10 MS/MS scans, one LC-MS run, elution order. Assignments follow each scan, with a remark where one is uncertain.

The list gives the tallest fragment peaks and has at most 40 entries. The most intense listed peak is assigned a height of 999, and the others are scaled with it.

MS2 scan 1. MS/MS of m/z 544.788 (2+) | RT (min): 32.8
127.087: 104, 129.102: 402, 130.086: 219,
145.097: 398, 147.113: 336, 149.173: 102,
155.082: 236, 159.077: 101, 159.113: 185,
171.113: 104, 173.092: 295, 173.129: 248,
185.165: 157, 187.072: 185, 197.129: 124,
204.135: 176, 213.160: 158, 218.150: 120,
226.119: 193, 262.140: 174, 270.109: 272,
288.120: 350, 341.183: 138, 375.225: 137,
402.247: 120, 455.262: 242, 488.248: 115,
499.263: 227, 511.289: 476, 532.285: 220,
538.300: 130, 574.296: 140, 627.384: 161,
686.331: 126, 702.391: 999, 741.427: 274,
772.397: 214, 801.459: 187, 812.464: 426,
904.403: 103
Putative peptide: ADTVGLGRDGK
Confidence: high, 99%
Molecular formula: C44H77N15O17
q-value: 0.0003
Protein match: BD-FAE-like domain-containing protein (HMPREF0397_0259, D5RAM4)
Position in protein: 112-122
Order not fixed by the main ion series: A1-D2, G5-L6, G7-D9
Peaks accounted for: {"129.102": "y1-H2O", "130.086": "y1-NH3", "147.113": "y1", "159.077": "a2", "187.072": "b2", "204.135": "y2", "270.109": "b3-H2O", "288.120": "b3", "532.285": "y5", "702.391": "y7", "801.459": "y8"}

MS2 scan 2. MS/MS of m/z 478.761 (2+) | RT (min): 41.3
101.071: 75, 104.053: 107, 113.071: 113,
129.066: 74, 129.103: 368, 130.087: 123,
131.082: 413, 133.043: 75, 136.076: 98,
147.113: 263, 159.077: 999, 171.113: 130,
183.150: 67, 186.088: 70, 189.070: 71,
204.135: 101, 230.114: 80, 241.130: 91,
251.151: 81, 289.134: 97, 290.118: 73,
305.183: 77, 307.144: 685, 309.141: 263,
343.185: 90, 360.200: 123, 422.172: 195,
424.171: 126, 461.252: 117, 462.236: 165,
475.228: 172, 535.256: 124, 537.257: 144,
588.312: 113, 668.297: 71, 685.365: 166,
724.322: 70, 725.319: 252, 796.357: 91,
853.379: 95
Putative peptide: VATPIDANR
Confidence: fairly high, 90%
Molecular formula: C40H69N13O14
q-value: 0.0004
Protein match: Orotidine 5'-phosphate decarboxylase (pyrF, Q8RG83)
Position in protein: 192-200
Order not fixed by the main ion series: V1-A2, A7-R9
Peaks accounted for: {"171.113": "b2", "343.185": "y6^2+", "360.200": "y3", "475.228": "y4", "588.312": "y5", "685.365": "y6"}

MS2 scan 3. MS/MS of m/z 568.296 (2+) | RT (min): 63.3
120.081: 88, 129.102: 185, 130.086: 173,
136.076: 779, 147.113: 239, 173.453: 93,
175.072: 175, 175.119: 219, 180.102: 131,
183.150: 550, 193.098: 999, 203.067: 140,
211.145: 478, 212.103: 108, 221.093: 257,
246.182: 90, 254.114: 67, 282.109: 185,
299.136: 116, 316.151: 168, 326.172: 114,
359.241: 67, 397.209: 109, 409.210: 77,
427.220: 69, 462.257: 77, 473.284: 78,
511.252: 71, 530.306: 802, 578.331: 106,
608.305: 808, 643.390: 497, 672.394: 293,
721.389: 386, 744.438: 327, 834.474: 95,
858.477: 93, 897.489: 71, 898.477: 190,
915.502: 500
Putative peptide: GYGNTLGNALR
Confidence: high, 99%
Molecular formula: C48H78N16O16
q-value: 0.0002
Protein match: DNA-directed RNA polymerase subunit alpha (rpoA, Q8RE44)
Position in protein: 33-43
Order not fixed by the main ion series: G1-Y2, A9-L10
Peaks accounted for: {"136.076": "immonium Y", "175.119": "y1", "193.098": "a2", "221.093": "b2", "359.241": "y3", "473.284": "y4", "530.306": "y5", "643.390": "y6", "744.438": "y7", "858.477": "y8", "897.489": "y9-H2O", "898.477": "y9-NH3", "915.502": "y9"}
Probably mixed in: DSPIIPNSYK, 2+, precursor 567.30. Ions: y1 147.113, b2 203.067, y3 397.209, y4 511.252, y5 608.305, y6 721.389, y7 834.474

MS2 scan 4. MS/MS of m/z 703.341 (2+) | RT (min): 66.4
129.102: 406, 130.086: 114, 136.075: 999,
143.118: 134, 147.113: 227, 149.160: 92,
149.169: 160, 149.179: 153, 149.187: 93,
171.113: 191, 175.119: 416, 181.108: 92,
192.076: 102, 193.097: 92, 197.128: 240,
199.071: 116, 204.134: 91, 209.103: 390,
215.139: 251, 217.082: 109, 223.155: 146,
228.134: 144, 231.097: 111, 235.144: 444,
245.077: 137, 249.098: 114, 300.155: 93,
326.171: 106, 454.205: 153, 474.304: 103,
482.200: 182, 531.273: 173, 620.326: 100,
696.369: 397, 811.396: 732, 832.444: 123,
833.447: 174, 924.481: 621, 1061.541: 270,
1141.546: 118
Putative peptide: DTQHIDSLSSFR
Confidence: high, 99%
Molecular formula: C59H92N18O22
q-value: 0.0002
Protein match: Fic family protein (HMPREF0397_1493, D5RE58)
Position in protein: 150-161
Order not fixed by the main ion series: D1-T2, S7-F11
Peaks accounted for: {"175.119": "y1", "199.071": "b2-H2O", "217.082": "b2", "454.205": "a4", "482.200": "b4", "531.273": "y9^2+", "696.369": "y6", "811.396": "y7", "924.481": "y8", "1061.541": "y9"}

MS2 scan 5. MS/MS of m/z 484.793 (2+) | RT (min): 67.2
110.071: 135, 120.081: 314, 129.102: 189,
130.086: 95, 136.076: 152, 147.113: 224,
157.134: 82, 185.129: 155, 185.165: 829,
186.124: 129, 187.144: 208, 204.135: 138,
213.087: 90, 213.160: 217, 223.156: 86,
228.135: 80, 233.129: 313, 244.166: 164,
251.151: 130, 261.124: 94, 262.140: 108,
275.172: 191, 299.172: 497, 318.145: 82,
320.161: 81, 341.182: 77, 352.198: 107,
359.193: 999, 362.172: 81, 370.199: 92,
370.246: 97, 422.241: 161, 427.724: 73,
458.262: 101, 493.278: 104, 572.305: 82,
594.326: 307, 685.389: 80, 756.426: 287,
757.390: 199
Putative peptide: VIALNVPDK
Confidence: high, 99%
Molecular formula: C44H77N11O13
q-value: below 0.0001
Protein match: Adenylate kinase (adk, Q8RE31)
Position in protein: 113-121
Order not fixed by the main ion series: V1-I2
Peaks accounted for: {"129.102": "y1-H2O", "130.086": "y1-NH3", "147.113": "y1", "157.134": "IA-CO internal", "185.129": "IA internal", "185.165": "a2", "213.087": "PD internal", "213.160": "b2", "228.135": "LN internal", "262.140": "y2", "299.172": "ALN internal", "341.182": "y3-H2O", "359.193": "y3", "370.199": "y7-NH3^2+", "458.262": "y4", "572.305": "y5", "685.389": "y6", "756.426": "y7"}
Probably mixed in: IPYTAFAGK, 2+, precursor 484.27. Ions: y2 204.135, y3 275.172, y4 422.241, y5 493.278, y6 594.326, y7 757.390

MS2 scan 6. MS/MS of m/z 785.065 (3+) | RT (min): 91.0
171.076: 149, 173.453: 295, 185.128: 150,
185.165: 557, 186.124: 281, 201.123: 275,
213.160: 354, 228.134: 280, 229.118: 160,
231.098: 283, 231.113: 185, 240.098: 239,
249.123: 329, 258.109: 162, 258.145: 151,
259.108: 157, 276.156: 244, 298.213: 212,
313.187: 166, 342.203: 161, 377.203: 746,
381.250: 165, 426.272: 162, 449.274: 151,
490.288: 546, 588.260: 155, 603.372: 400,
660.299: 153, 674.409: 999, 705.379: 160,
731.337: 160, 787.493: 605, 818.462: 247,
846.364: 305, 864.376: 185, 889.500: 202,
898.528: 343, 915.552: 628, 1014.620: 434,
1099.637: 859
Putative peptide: EFGKSEADTGSTEVQIALLTEK
Confidence: fairly high, 90%
Molecular formula: C101H165N25O39
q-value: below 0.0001
Protein match: Small ribosomal subunit protein uS15 (rpsO, Q8RHN4)
Position in protein: 10-31
Order not fixed by the main ion series: E1-D8, T9-E13, E21-K22
Peaks accounted for: {"185.128": "IA internal", "186.124": "GK internal", "201.123": "EV-CO internal", "228.134": "VQ internal", "229.118": "EV internal", "231.098": "TE internal", "249.123": "a2", "258.145": "y2-H2O", "259.108": "b2-H2O", "276.156": "y2", "298.213": "IAL internal", "313.187": "QIA internal", "377.203": "y3", "426.272": "QIAL internal", "449.274": "y8-H2O^2+", "490.288": "y4", "603.372": "y5", "660.299": "b6-H2O", "674.409": "y6", "731.337": "b7-H2O", "787.493": "y7", "846.364": "b8-H2O", "864.376": "b8", "898.528": "y8-NH3", "915.552": "y8", "1014.620": "y9"}

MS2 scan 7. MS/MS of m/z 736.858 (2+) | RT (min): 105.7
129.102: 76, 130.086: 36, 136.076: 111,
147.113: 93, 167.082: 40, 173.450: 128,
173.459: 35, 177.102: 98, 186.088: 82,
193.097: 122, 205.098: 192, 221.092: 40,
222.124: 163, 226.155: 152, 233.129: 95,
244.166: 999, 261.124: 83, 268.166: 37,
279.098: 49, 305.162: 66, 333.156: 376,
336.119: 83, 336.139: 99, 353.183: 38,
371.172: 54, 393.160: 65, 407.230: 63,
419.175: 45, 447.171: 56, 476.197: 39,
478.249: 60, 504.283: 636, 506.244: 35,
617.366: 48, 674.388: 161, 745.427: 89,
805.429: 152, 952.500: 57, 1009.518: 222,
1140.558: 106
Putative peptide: FGQMGFMGLPYPK
Confidence: high, 99%
Molecular formula: C70H101N15O16S2
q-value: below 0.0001
Protein match: Rubredoxin (bcd, D5RDA0)
Position in protein: 45-57
Order not fixed by the main ion series: F1-G2
Peaks accounted for: {"129.102": "y1-H2O", "130.086": "y1-NH3", "136.076": "immonium Y", "147.113": "y1", "177.102": "a2", "186.088": "GQ internal", "205.098": "b2", "226.155": "y2-H2O", "233.129": "PY-CO internal", "244.166": "y2", "261.124": "PY internal", "268.166": "GLP internal", "305.162": "a3", "333.156": "b3", "336.139": "MGF internal", "393.160": "GFMG internal", "407.230": "y3", "447.171": "b4-NH3", "504.283": "y4", "617.366": "y5", "674.388": "y6", "805.429": "y7", "952.500": "y8", "1009.518": "y9", "1140.558": "y10"}

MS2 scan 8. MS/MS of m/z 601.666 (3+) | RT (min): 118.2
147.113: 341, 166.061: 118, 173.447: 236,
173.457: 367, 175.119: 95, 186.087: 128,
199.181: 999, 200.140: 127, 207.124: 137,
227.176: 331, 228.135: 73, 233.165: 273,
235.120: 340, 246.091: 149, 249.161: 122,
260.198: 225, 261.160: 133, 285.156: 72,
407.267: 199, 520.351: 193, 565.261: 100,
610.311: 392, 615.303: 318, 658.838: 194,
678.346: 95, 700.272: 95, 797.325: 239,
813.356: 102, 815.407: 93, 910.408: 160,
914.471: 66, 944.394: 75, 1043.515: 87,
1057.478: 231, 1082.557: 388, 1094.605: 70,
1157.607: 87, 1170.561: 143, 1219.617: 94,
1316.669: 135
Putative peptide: ILIFPHGENFDIFLK
Confidence: high, 99%
Molecular formula: C89H131N19O21
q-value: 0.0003
Protein match: Uncharacterized protein (HMPREF0397_0275, D5RAP0)
Position in protein: 57-71
Order not fixed by the main ion series: I3-F4, G7-D11
Peaks accounted for: {"147.113": "y1", "199.181": "a2", "207.124": "PH-CO internal", "227.176": "b2", "233.165": "IF-CO internal", "235.120": "PH internal", "260.198": "y2", "261.160": "IF internal", "407.267": "y3", "520.351": "y4", "610.311": "y10^2+", "658.838": "y11^2+", "1082.557": "y9", "1219.617": "y10", "1316.669": "y11"}
Probably mixed in: MNIGQVLEVHLGMAMR, 3+, precursor 600.31. Ions: y1 175.119, b2 246.091, y5 565.261, y6 678.346, y7 815.407, y8 914.471, y9 1043.515

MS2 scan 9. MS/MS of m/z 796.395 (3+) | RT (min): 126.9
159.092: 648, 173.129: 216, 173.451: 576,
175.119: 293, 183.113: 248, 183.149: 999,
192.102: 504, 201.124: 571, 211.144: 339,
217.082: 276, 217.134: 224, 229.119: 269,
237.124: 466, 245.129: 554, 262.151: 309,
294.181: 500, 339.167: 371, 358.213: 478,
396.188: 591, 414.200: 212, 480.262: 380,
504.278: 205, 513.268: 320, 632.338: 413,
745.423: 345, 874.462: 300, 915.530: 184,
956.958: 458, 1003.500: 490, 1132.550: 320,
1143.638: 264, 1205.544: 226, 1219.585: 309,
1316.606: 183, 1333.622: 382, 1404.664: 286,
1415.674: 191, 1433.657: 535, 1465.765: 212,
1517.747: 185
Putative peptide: YTPISIDDLRDGAFDIDWFK
Confidence: low, 60%
Peaks accounted for: {"159.092": "immonium W", "237.124": "a2", "294.181": "y2", "480.262": "y3", "956.958": "y16^2+"}
Probably mixed in: EVQGVPFIIANSEEEIQEISR, 3+, precursor 796.41. Ions: y1 175.119, b2 229.119, y2 262.151, b4 414.200, y4 504.278, b5 513.268, y5 632.338, y6 745.423, y7 874.462, y8 1003.500, y9 1132.550, y10 1219.585, y11 1333.622, y12 1404.664, y13 1517.747

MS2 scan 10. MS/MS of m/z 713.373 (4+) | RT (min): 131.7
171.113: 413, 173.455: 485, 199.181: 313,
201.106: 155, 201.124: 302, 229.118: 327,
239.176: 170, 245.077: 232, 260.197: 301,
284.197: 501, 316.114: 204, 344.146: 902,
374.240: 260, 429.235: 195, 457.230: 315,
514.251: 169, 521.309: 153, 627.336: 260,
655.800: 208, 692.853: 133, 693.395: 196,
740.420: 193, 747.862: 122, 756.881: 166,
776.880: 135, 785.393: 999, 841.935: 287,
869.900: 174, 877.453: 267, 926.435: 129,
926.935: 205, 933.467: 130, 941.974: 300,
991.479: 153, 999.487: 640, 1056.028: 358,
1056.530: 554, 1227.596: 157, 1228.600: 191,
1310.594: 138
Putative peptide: IGLIDDIIDEALGGAHRGPEDTAFNLK
Confidence: high, 99%
Molecular formula: C125H200N34O42
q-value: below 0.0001
Protein match: Acetyl-coenzyme A carboxylase carboxyl transferase subunit alpha (accA, D5RC96)
Position in protein: 253-279
Order not fixed by the main ion series: I1-G2, G14-A15, H16-D21, T22-A23, L26-K27
Peaks accounted for: {"171.113": "b2", "201.124": "ID-CO internal", "229.118": "ID internal", "245.077": "DE internal", "260.197": "y2", "284.197": "b3", "316.114": "DEA internal", "344.146": "IDD internal", "374.240": "y3", "457.230": "LIDD internal", "521.309": "y4", "627.336": "b6", "692.853": "y12^2+", "693.395": "y6", "740.420": "b7", "756.881": "y14^2+", "776.880": "y15-NH3^2+", "785.393": "y15^2+", "841.935": "y16^2+", "877.453": "y17^2+", "933.467": "y18-NH3^2+", "941.974": "y18^2+", "999.487": "y19^2+", "1056.028": "y20^2+", "1056.530": "y20^2+ M+1", "1227.596": "y23^2+"}

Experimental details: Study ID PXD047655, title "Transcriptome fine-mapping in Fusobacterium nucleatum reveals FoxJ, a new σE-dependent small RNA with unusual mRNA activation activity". Source species: Fusobacterium nucleatum subsp. nucleatum ATCC 23726. Experimental condition: strain: ATCC 23726; material: cells; genome: NZ_CP028109.1. The digestion used trypsin. The spectra come from Orbitrap Fusion, and fragmentation was by HCD.